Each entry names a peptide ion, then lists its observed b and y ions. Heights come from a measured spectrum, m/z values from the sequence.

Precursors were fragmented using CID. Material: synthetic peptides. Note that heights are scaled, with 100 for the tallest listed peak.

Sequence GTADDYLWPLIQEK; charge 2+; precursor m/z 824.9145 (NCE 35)
345.140 1 b4
404.214 10 y3
460.167 2 b5
517.298 4 y4
623.231 5 b6
630.382 2 y5
710.361 1 y11^2
727.435 100 y6
736.315 22 b7
796.404 2 y13^2
913.514 78 y7
922.394 35 b8
1026.598 20 y8
1132.531 3 b10
1189.662 7 y9
1245.615 17 b11
1304.688 3 y10
1373.674 3 b12
1419.715 2 y11
1502.716 2 b13

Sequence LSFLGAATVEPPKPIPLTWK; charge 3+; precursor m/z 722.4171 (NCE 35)
348.192 4 b3
434.240 1 y3
461.276 3 b4
589.334 11 b6
644.377 2 y5
653.382 2 y11^2
656.369 8 b13^2
660.372 2 b7
702.916 5 y12^2
704.895 5 b14^2
753.440 11 y13^2
788.958 19 y14^2
824.477 15 y15^2
852.988 100 y16^2
854.513 23 y7
860.488 1 b9
909.530 43 y17^2
983.064 30 y18^2
989.530 3 b10
1026.580 11 y19^2
1176.714 1 y10

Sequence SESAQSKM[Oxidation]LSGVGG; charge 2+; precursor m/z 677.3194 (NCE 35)
289.151 2 y4
304.114 2 b3
375.151 1 b4
376.183 5 y5
489.267 3 y6
490.247 1 y10^2
503.210 10 b5
525.766 1 y11^2
533.248 2 b10^2
561.758 16 b11^2
569.282 7 y12^2
590.242 4 b6
611.293 100 b12^2
636.302 6 y7
639.803 20 b13^2
718.337 3 b7
764.397 5 y8
851.429 8 y9
865.372 3 b8
978.456 14 b9
979.488 11 y10
1065.488 11 b10
1122.510 5 b11

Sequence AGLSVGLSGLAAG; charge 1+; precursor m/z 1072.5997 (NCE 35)
428.250 1 b5
588.335 2 y7
598.356 4 b7
645.357 10 y8
685.388 6 b8
742.409 6 b9
744.425 6 y9
831.457 5 y10
855.493 32 b10
926.531 45 b11
944.541 3 y11
997.568 100 b12

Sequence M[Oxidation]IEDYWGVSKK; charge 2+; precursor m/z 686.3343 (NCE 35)
261.127 10 b2
275.208 3 y2
362.240 18 y3
390.169 15 b3
434.240 1 y7^2
461.308 4 y4
491.753 3 y8^2
505.196 21 b4
518.330 26 y5
556.275 8 y9^2
612.817 5 y10^2
668.260 100 b5
704.409 24 y6
854.339 7 b6
867.472 46 y7
911.360 4 b7
982.499 42 y8
1010.429 12 b8
1097.461 2 b9
1111.542 57 y9
1224.626 5 y10
1225.556 5 b10

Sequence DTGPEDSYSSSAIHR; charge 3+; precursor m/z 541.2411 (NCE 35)
217.082 5 b2
504.249 3 y9^2
561.762 4 y10^2
626.284 2 y11^2
674.810 24 y12^2
703.321 100 y13^2

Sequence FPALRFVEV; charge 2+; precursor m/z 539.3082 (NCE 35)
245.128 11 b2
247.129 8 y2
316.166 6 b3
346.197 1 y3
416.247 10 b7^2
417.248 3 y7^2
429.250 3 b4
465.774 100 y8^2
480.769 82 b8^2
493.266 9 y4
585.351 7 b5
649.367 10 y5
732.419 5 b6
762.451 11 y6
831.488 44 b7
833.488 46 y7
930.541 7 y8
960.530 11 b8

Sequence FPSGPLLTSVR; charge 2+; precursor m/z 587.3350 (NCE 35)
175.119 2 y1
245.128 11 b2
274.187 2 y2
332.160 6 b3
361.219 10 y3
389.182 6 b4
393.248 10 y7^2
421.758 3 y8^2
462.267 23 y4
465.274 2 y9^2
513.801 100 y10^2
575.351 14 y5
599.319 3 b6
688.435 6 y6
712.403 5 b7
785.488 29 y7
813.451 2 b8
842.509 28 y8
929.541 58 y9
999.551 3 b10
1026.594 3 y10

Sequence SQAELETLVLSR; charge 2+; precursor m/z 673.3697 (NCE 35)
216.098 24 b2
262.151 36 y2
287.135 17 b3
375.235 80 y3
416.178 21 b4
474.303 94 y4
529.262 25 b5
530.306 7 y9^2
565.824 5 y10^2
587.388 34 y5
629.854 5 y11^2
658.304 28 b6
688.435 65 y6
759.352 14 b7
817.478 90 y7
872.436 41 b8
930.562 70 y8
971.504 52 b9
1059.604 44 y9
1084.589 35 b10
1130.642 100 y10
1171.620 10 b11

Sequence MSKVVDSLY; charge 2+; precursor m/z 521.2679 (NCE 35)
182.081 43 y1
219.080 3 b2
295.165 7 y2
347.175 4 b3
374.189 1 b7^2
382.197 5 y3
430.731 25 b8^2
446.243 8 b4
497.224 22 y4
545.312 34 b5
596.293 4 y5
660.339 13 b6
695.361 4 y6
747.371 10 b7
823.456 9 y7
860.455 100 b8
910.488 12 y8

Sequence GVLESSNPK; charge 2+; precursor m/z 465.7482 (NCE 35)
157.097 9 b2
244.166 14 y2
270.181 15 b3
358.208 10 y3
387.703 100 y7^2
399.224 16 b4
437.237 2 y8^2
445.241 12 y4
486.256 5 b5
532.273 38 y5
573.288 6 b6
661.315 44 y6
687.331 12 b7
774.399 40 y7

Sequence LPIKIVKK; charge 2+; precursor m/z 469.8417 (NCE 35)
147.113 11 y1
211.144 12 b2
244.184 2 y4^2
275.208 4 y2
324.228 5 b3
364.773 8 y6^2
374.276 5 y3
396.789 7 b7^2
413.300 100 y7^2
452.323 34 b4
487.360 12 y4
565.407 13 b5
615.455 19 y5
664.476 28 b6
728.539 23 y6
792.571 35 b7
825.592 12 y7

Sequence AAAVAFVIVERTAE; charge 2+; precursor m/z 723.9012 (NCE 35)
219.098 7 y2
313.187 7 b4
320.145 13 y3
384.224 7 b5
476.246 43 y4
531.293 17 b6
532.293 3 y9^2
564.332 53 b11^2
605.289 27 y5
614.856 57 b12^2
630.361 33 b7
650.375 100 b13^2
652.864 7 y12^2
688.383 3 y13^2
704.357 30 y6
743.445 30 b8
817.441 33 y7
842.513 37 b9
916.510 17 y8
971.556 43 b10
1063.578 13 y9
1127.657 53 b11
1134.615 10 y10
1228.705 50 b12
1299.742 13 b13

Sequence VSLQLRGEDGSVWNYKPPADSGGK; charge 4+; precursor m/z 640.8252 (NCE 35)
348.188 3 y4
349.221 1 b6^2
364.682 2 y8^2
428.250 2 b4
428.730 1 y9^2
440.551 2 y12^3
442.253 2 b8^2
499.767 1 b9^2
510.261 2 y10^2
528.278 2 b10^2
541.334 2 b5
567.283 4 y11^2
571.794 3 b11^2
611.648 2 b16^3
621.328 4 b12^2
631.305 5 y7
660.323 8 y12^2
673.989 9 y19^3
697.436 3 b6
700.029 2 b19^3
709.857 4 y13^2
711.684 11 y20^3
714.367 2 b13^2
728.357 7 y8
738.371 2 b20^3
753.373 2 y14^2
754.457 46 b7
767.382 2 b21^3
771.389 2 b14^2
781.884 9 y15^2
786.389 6 b22^3
792.064 100 y22^3
821.075 76 y23^3
839.397 8 y16^2
852.921 2 b15^2
856.452 1 y9
883.500 1 b8
932.429 4 y18^2